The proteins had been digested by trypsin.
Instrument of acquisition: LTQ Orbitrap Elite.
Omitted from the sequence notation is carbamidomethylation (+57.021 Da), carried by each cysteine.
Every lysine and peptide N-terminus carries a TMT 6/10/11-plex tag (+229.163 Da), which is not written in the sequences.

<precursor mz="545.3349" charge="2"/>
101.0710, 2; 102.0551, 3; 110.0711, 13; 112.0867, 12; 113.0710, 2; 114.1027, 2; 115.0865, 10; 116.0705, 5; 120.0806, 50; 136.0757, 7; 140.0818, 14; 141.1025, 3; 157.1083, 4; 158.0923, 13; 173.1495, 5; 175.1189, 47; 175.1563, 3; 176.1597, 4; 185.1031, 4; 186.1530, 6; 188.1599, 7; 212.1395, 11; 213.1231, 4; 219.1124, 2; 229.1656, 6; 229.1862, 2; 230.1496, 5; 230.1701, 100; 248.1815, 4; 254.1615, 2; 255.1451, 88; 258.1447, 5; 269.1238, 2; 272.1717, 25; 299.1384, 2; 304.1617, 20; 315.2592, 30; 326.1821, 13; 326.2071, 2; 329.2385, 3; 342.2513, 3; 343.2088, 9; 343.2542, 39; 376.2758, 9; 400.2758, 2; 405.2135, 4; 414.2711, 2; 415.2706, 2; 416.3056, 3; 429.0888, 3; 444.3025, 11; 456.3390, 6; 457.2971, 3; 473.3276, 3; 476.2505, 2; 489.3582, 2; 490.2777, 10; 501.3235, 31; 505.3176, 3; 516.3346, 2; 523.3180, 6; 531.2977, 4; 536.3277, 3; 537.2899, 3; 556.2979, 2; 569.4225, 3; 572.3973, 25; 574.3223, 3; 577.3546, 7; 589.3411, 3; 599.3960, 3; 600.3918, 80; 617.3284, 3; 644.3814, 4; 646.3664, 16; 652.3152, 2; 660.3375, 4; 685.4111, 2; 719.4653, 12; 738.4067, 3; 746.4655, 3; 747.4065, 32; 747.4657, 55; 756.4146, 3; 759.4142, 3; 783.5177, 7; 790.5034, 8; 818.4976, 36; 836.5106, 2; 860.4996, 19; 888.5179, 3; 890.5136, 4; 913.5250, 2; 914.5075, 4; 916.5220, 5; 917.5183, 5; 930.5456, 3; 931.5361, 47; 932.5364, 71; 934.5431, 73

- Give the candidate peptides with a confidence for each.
  LTGVFAPR
P(correct): 0.90

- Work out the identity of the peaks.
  {"imm R-NH3": 112.0867, "imm F": 120.0806, "y(1)-H2O": 157.1083, "y(1)-NH3": 158.0923, "y(1)": 175.1189, "internal FA": 219.1124, "whole tag": 230.1701, "y(2)-H2O": 254.1615, "y(2)-NH3": 255.1451, "internal TGV": 258.1447, "y(2)": 272.1717, "a(1)": 315.2592, "y(3)-NH3": 326.1821, "y(3)": 343.2088, "b(1)": 343.2542, "internal TGVF": 405.2135, "a(2)": 416.3056, "b(2)": 444.3025, "a(3)": 473.3276, "y(4)": 490.2777, "b(3)": 501.3235, "prec-H2O 2+": 536.3277, "a(4)": 572.3973, "y(5)": 589.3411, "b(4)": 600.3918, "y(6)": 646.3664, "a(5)": 719.4653, "b(5)": 747.4657, "a(6)": 790.5034, "b(6)": 818.4976}

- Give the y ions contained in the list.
  y1, y2, y3, y4, y5 and y6.

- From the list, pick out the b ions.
  b1, b2, b3, b4, b5 and b6.

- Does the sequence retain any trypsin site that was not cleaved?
  It has none.